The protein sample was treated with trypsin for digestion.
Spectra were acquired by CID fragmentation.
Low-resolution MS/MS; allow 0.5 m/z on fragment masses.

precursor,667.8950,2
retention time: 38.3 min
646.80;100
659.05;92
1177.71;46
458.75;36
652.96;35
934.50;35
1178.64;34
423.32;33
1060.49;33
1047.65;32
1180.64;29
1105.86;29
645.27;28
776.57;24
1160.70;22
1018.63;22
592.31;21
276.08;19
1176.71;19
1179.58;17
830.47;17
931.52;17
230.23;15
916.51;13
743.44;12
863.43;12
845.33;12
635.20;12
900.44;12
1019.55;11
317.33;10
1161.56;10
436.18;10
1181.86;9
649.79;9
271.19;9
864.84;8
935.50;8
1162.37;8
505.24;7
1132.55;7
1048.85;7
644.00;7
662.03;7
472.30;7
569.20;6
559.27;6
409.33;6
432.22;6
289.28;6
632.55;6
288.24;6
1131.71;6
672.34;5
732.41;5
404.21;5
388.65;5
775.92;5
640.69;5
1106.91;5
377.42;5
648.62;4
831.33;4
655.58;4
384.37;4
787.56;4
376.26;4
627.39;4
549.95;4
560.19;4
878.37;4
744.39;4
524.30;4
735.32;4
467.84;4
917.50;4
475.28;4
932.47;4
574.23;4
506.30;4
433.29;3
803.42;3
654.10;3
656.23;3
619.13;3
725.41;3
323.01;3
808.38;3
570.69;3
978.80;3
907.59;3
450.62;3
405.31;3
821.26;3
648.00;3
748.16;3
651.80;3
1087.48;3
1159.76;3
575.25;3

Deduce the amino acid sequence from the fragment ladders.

Precursor m/z = 667.8950, charge = 2+, neutral mass = 1333.775 Da.

y ions read from the C-terminal end; the starting point is water plus a proton (19.018):
y2 288.24: +269.22 = possibly L/I + R (order not shown)
y4 472.30: +184.06 = possibly A + L/I, or P + S (order not shown)
y5 559.27: +86.97 = S
y6 672.34: +113.07 = L/I
y7 743.44: +71.10 = A
y8 830.47: +87.03 = S
y9 931.52: +101.05 = T
y10 1018.63: +87.11 = S
From the last y ion to the whole peptide (MH+): 316.15 = S with the terminal +229.16

Beginning at a proton (1.007), read the b ions from the N-terminus:
b1 317.33: +316.32 = S with the terminal +229.16
b2 404.21: +86.88 = S
b3 505.24: +101.03 = T
b4 592.31: +87.07 = S
b6 776.57: +184.26 = possibly A + L/I, or P + S (order not shown)
b7 863.43: +86.86 = S
b8 934.50: +71.07 = A
b9 1047.65: +113.15 = L/I
b10 1160.70: +113.05 = L/I
Step from the last b ion to MH+ less water: 156.07 = R

The peptide that matches is (+229.16)-SSTSALSAILR, with a calculated mass of 1333.777 Da. The masses do not tell L from I, so that choice is not read from the ladders.

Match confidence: high
Assigned peaks: 288.24 [y(2)], 472.30 [y(4)], 559.27 [y(5)], 672.34 [y(6)], 743.44 [y(7)], 830.47 [y(8)], 931.52 [y(9)], 1018.63 [y(10)], 317.33 [b(1)], 404.21 [b(2)], 505.24 [b(3)], 592.31 [b(4)], 776.57 [b(6)], 863.43 [b(7)], 934.50 [b(8)], 1047.65 [b(9)], 1160.70 [b(10)], 725.41 [y(7)-H2O], 574.23 [b(4)-H2O], 645.27 [b(5)-H2O], 916.51 [b(8)-H2O], 289.28 [a(1)], 376.26 [a(2)], 271.19 [y(2)-NH3 or y(5)-H2O++], 659.05 [precursor-H2O++], 744.39 [y(7) isotope], 831.33 [y(8) isotope], 917.50 [b(8)-H2O isotope], 932.47 [y(9) isotope], 935.50 [b(8) isotope], 1019.55 [y(10) isotope], 1161.56 [b(10) isotope]